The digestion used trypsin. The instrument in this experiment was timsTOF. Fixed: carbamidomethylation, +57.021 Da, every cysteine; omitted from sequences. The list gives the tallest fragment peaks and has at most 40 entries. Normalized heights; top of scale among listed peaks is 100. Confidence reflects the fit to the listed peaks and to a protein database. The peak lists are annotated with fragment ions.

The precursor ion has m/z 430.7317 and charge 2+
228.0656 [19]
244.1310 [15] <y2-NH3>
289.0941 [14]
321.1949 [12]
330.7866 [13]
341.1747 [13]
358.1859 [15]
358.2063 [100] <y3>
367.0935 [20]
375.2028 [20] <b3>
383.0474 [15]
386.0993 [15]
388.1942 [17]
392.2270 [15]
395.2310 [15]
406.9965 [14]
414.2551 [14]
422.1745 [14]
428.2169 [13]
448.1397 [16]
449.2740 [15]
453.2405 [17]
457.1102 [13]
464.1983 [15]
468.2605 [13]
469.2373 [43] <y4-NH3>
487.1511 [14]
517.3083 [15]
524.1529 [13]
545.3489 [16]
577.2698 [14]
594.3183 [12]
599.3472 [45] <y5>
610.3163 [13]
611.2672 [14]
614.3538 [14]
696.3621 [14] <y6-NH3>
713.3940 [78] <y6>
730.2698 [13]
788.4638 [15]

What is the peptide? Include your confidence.
#1 FNIQPNK 0.95

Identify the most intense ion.
The ion observed at m/z 358.2063 is y3. It represents the last 3 residues (PNK), charge 1+.

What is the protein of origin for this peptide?
NADH-cytochrome b5 reductase 1 (CYB5R1, Q3MHW9), residues 161 to 167.